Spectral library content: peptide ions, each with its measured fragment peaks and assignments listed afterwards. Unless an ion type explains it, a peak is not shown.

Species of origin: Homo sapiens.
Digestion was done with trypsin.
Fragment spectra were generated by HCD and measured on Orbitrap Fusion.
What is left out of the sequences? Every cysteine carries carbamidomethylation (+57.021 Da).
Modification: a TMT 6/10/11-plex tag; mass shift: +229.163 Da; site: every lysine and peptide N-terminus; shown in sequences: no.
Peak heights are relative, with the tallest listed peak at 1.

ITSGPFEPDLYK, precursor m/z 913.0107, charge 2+
230.170	1.000 whole tag
315.259	0.209 a1
343.254	0.412 b1
376.276	0.389 y1
444.302	0.175 b2
531.333	0.134 b3
539.339	0.133 y2
588.356	0.154 b4
652.424	0.363 y3
864.504	0.562 y5
904.006	0.116 prec-H2O++
933.524	0.105 a7
961.520	0.379 b7
1173.600	0.235 b9
1237.672	0.107 y8
1294.688	0.111 y9
1482.769	0.174 y11
Est. probability: 0.99

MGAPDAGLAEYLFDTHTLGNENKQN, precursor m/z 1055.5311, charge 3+
110.071	0.382 Imm-H
136.076	0.273 Imm-Y
230.170	0.361 whole tag
239.114	0.263 int(TH)
418.231	0.160 b2
461.274	0.152 a3
489.269	0.533 b3
618.379	0.145 y3
692.363	0.187 y10++
701.349	0.532 b5
732.420	0.212 y4
742.886	0.189 y11++
772.388	0.157 b6
829.408	0.702 b7
942.494	0.427 b8
975.506	0.238 y6
1001.484	0.232 b17-H2O++
1010.488	0.193 b17++
1013.531	0.327 b9
1015.501	0.303 y7-NH3
1032.527	1.000 y7
1049.527	0.216 prec-H2O+++
1049.857	0.658 prec-NH3+++
1128.588	0.258 y8-NH3
1142.571	0.739 b10
1145.610	0.605 y8
1229.635	0.303 y9-NH3
1246.660	0.738 y9
1305.632	0.399 b11
1383.721	0.227 y10
1418.721	0.306 b12
1484.776	0.138 y11
1565.787	0.172 b13
1599.790	0.212 y12
1680.814	0.359 b14
1781.862	0.156 b15
Est. probability: 0.99

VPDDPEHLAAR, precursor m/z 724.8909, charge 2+
110.071	0.282 Imm-H
175.119	0.118 y1
230.170	0.381 whole tag
301.243	0.333 a1
329.238	0.478 b1
510.254	0.108 b7++
541.319	0.129 b3
567.337	0.109 y5
602.314	0.044 b9++
656.346	0.460 b4
716.380	0.061 prec-NH3++
793.432	1.000 y7
882.442	0.079 b6
908.458	0.170 y8
1120.539	0.617 y10
Est. probability: 0.99

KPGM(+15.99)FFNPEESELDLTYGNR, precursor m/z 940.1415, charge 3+
175.119	0.196 y1
227.102	0.154 int(PE)
230.170	0.534 whole tag
294.217	0.232 b1++
509.247	0.200 y4
518.305	0.174 b5++
587.428	0.691 b1
591.839	0.247 b6++
610.293	0.256 y5
648.863	0.796 b7++
723.378	0.718 y6
761.849	0.184 y13++
838.399	0.300 y7
918.810	0.698 prec-CH4SO+++
934.463	0.263 b12++
951.491	0.430 y8
1080.534	0.188 y9
1167.562	0.663 y10
1232.721	0.365 b7-CH4SO
1296.590	0.572 y11
1425.643	0.236 y12
1522.702	1.000 y13
1636.736	0.302 y14
Est. probability: 0.99